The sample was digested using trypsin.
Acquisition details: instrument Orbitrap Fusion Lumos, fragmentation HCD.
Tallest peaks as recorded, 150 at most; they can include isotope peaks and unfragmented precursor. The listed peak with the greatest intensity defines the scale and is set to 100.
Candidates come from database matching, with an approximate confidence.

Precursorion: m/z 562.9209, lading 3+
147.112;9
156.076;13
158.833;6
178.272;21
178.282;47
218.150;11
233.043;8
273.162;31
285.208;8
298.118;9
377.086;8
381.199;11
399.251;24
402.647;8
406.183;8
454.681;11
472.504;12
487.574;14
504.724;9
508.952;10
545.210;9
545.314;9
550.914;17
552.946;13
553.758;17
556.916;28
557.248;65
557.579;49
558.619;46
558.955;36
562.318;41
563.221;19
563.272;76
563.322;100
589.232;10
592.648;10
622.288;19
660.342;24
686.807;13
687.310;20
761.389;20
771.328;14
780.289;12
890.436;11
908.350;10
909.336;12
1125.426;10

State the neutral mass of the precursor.
Take the m/z, subtract 1.00728, multiply what remains by 3, and you get 1685.741 Da.

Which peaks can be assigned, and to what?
[(147.112, "y1"), (545.314, "y5"), (273.162, "y5++"), (660.342, "y6"), (761.389, "y7"), (381.199, "y7++"), (890.436, "y8"), (553.758, "y10++"), (622.288, "y11++"), (686.807, "y12++"), (771.328, "y13-NH3++"), (298.118, "b2-NH3"), (780.289, "b6-NH3"), (908.350, "b7-H2O"), (909.336, "b7-NH3"), (454.681, "b7-H2O++"), (556.916, "precursor-H2O+++"), (557.248, "precursor-NH3+++"), (557.579, "precursor-NH3+++ isotope"), (687.310, "y12++ isotope")]

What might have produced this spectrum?
QWEHSEETN(+0.98)GRGQK
Certainty: near certain, 99%

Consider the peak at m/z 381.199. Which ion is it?
At m/z 381.199: y7++, corresponding to the last 7 residues (TNGRGQK), charge 2+.

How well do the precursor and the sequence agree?
The theoretical m/z is 562.9204, which gives an error of +0.9 ppm.

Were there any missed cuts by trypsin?
Missed sites: 1, after R11.